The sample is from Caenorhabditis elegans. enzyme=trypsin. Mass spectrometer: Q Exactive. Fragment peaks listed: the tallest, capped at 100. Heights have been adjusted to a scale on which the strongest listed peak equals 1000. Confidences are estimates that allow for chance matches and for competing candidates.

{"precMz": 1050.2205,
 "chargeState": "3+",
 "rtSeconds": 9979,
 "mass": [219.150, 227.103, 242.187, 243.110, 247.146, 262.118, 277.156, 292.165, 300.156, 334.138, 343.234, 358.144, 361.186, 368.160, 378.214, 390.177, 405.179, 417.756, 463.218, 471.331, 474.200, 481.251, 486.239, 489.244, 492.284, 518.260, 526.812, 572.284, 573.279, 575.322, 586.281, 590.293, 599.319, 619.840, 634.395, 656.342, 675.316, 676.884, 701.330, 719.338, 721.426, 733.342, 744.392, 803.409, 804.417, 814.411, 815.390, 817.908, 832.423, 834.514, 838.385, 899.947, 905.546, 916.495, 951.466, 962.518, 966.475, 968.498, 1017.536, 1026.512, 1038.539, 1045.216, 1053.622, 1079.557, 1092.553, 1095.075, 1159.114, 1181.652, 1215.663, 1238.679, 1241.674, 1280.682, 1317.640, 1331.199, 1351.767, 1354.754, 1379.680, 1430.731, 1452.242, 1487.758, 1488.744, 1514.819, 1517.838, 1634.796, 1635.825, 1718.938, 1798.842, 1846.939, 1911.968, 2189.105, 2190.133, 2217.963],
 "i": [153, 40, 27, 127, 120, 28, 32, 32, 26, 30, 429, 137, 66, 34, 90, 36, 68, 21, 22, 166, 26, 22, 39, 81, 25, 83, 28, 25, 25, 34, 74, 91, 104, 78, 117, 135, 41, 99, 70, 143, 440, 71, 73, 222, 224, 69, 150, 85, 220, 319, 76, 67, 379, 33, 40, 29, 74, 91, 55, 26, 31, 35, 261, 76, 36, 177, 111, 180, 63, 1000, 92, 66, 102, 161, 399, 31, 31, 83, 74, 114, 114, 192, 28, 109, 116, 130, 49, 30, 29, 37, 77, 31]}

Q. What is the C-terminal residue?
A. That is lysine (K).

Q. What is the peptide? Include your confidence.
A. VFNQTEIKPEMIGFYLGEFAISYKPVK (confident)

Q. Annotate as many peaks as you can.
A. a2 = 219.150, internal PE = 227.103, internal IK = 242.187, internal NQ = 243.110, b2 = 247.146, internal FN = 262.118, internal YL = 277.156, internal YK = 292.165, internal LGE = 300.156, internal GEF = 334.138, y3 = 343.234, internal PEM = 358.144, b3 = 361.186, internal GFY = 368.160, internal FNQ = 390.177, internal GEFA = 405.179, y7(2+) = 417.756, internal YLGE = 463.218, y4 = 471.331, internal KPEM = 486.239, b4 = 489.244, internal ISYK = 492.284, y9(2+) = 526.812, b5-H2O = 572.284, b5 = 590.293, y11(2+) = 619.840, y5 = 634.395, internal PEMIGF = 675.316, b6-H2O = 701.330, b6 = 719.338, y6 = 721.426, b13(2+) = 744.392, b7-H2O = 814.411, b7-NH3 = 815.390, b14(2+) = 817.908, b7 = 832.423, y7 = 834.514, y8 = 905.546, y16(2+) = 916.495, y19(2+) = 1095.075, y20(2+) = 1159.114, y10 = 1181.652, y21(2+) = 1215.663, y11 = 1238.679, b11 = 1317.640, y12 = 1351.767, b12 = 1430.731, b25(2+) = 1452.242, b13 = 1487.758, y13 = 1514.819, b14 = 1634.796, y15 = 1718.938, y19 = 2189.105

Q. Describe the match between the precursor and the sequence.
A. theoretical_mz=1050.2191; error=+1.3 ppm.

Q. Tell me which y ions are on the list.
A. y3, y4, y5, y6, y7, y8, y9, y10, y11, y12, y13, y15, y16, y19, y20 and y21.

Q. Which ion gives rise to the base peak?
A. The peak at m/z 1238.679 is y11: the last 11 residues (GEFAISYKPVK), charge 1+.